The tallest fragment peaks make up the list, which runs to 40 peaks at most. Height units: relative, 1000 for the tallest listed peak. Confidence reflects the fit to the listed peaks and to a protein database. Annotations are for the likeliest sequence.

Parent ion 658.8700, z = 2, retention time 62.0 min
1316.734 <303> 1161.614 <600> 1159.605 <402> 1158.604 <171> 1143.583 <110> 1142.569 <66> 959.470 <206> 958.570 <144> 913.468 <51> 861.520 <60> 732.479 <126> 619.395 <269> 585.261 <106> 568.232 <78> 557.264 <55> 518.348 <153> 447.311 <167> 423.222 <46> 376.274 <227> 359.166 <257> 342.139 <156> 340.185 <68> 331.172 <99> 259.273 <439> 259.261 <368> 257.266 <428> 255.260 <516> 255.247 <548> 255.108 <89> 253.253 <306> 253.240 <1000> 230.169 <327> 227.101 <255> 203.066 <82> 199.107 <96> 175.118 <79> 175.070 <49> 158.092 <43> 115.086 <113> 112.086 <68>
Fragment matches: y1 +K[TMT6plex] = 376.274 | y2 +A = 447.311 | y3 +A = 518.348 | y4 +T = 619.395 | y5 +L = 732.479 | y6 +E = 861.520 | y7 +P = 958.570 | b2 +SD = 203.066 | b3 +R = 359.166 | b5 +PE = 585.261 | b3-NH3 = 342.139 | b5-NH3 = 568.232 | a2 = 175.070 | a3 = 331.172 | a5 = 557.264 | parent = 1316.734 | PEL internal = 340.185 | Imm-R-NH3 = 112.086 | whole tag = 230.169
Possible peptides:
1) SDRPELTAAK[TMT6plex] (high)
Chemical formula: C53[13C]4H98N15[15N]O19
Precursor mass error: -3.4 ppm
Bond coverage: 8 of 9
Precursor neutral mass: 1315.725 Da

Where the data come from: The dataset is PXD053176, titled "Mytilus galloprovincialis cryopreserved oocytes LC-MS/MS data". The sample was obtained from Mytilus galloprovincialis. Experimental condition: material: oocytes; multiplexed conditions: seawater control, DMSO 1.5 M, ethylene glycol 1.5 M, each cryoprotectant with flash freezing or monitored slow freezing; fraction: 1. Proteins were subjected to digestion with trypsin. Analysis was carried out on LTQ Orbitrap Elite.